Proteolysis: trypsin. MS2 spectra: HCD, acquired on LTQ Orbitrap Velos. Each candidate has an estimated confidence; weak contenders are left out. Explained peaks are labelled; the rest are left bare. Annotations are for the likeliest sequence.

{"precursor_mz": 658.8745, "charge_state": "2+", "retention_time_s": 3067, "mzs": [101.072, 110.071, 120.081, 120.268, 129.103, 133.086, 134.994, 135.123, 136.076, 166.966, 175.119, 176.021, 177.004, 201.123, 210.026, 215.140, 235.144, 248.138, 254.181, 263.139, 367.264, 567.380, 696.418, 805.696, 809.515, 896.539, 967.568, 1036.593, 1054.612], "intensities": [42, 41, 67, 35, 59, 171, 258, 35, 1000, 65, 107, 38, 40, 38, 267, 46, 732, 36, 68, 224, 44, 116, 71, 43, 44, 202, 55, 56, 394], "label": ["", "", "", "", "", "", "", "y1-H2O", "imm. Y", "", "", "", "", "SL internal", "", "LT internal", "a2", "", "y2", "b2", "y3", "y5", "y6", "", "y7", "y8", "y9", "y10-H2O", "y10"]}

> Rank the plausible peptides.
VYSASLESLLTK(+6), confident, 99%